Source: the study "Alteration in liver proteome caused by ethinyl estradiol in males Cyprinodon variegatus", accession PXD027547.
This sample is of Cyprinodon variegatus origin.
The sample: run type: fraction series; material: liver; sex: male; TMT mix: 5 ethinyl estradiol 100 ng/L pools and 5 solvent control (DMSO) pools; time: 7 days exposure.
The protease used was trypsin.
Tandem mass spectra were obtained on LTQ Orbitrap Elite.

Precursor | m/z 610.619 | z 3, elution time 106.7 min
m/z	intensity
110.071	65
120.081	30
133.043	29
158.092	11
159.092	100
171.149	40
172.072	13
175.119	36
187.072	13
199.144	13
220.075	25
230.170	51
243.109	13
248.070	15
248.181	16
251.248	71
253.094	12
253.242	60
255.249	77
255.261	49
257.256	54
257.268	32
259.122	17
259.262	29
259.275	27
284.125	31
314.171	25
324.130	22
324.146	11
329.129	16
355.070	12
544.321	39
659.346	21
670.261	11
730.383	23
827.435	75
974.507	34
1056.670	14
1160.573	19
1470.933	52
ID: C[+57.0215]SVADHWFPADLQQR (firm, 99%)
Mods: carbamidomethylation on C1
Share of listed intensity explained: 49%
Residues the ladder does not order: C1-S2, V3-H6, L12-Q14
Marked peaks: 110.071 (imm H), 120.081 (imm F), 133.043 (a1), 158.092 (y1-NH3), 159.092 (imm W), 175.119 (y1), 187.072 (internal AD), 220.075 (a2), 248.070 (b2), 253.094 (internal DH), 284.125 (internal PAD), 324.130 (internal ADH), 324.146 (internal HW), 329.129 (b3-H2O), 544.321 (y4), 659.346 (y5), 670.261 (b6), 730.383 (y6), 827.435 (y7), 974.507 (y8), 1160.573 (y9)